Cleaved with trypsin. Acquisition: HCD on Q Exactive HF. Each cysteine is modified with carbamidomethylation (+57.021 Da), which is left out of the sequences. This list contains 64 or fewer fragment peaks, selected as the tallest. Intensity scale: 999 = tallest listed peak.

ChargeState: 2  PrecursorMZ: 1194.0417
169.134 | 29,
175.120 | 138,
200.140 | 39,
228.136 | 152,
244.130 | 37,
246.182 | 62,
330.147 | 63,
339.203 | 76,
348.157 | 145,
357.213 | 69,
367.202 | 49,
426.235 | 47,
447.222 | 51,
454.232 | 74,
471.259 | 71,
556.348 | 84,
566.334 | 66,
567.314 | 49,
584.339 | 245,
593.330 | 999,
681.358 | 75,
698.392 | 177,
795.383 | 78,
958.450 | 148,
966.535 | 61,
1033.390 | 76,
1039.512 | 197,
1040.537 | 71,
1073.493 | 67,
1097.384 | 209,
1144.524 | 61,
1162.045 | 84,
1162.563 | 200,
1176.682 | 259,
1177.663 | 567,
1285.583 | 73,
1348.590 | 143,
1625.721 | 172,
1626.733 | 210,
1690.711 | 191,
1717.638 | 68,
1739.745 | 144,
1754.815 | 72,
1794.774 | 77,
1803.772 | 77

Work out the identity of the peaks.
593.33 y5
584.34 b5
1039.51 b9
698.39 b6
228.14 internal LN
958.45 y8
348.16 internal PSY
1739.75 y16-64
1348.59 y12
556.35 a5
1162.05 parent-64^2
795.38 y7
1803.77 y16
1794.77 b16
339.20 b3-18
681.36 b6-17
454.23 b4-17
471.26 b4
357.21 b3
1073.49 y9
566.33 b5-18
330.15 internal PSY-18
246.18 y2
1144.52 y10
567.31 b5-17
200.14 internal LN-28
244.13 b2

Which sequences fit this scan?
DKLNINPEDGM[Oxidation]ADYSDPSYVK
Certainty: very high, 99%
Competing matches: none found

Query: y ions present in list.
y2, y5, y7, y8, y9, y10, y12 and y16.

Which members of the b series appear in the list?
b2, b3, b4, b5, b6, b9 and b16.